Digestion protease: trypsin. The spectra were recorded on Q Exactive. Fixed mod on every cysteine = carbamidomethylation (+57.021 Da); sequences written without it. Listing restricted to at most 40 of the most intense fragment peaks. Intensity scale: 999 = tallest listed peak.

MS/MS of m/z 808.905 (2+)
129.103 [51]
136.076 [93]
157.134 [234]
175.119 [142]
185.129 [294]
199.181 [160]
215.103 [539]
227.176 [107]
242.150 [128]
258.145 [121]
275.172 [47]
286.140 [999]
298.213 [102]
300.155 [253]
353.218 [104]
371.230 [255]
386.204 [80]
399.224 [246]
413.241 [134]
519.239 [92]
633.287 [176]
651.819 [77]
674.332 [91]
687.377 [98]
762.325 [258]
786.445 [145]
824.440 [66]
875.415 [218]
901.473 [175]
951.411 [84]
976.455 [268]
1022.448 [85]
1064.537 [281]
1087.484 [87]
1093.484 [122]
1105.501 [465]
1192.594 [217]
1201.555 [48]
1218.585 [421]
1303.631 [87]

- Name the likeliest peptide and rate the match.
  VDAIIETLENDEQK
Assignment confidence: 99%

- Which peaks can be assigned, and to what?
  129.103 y1-H2O, 199.181 int II-CO, 215.103 b2, 227.176 int II, 258.145 a3, 275.172 y2, 286.140 b3, 300.155 int DAI, 371.230 a4, 386.204 y3-H2O, 399.224 b4, 413.241 int DAII, 519.239 y4, 633.287 y5, 762.325 y6, 875.415 y7, 976.455 y8, 1087.484 y9-H2O, 1105.501 y9, 1201.555 y10-NH3, 1218.585 y10
Probably mixed in: IALQQYDVNAIVDR [z=2] - 175.119 y1, 185.129 b2, 298.213 b3, 687.377 y6, 786.445 y7, 901.473 y8, 1064.537 y9, 1192.594 y10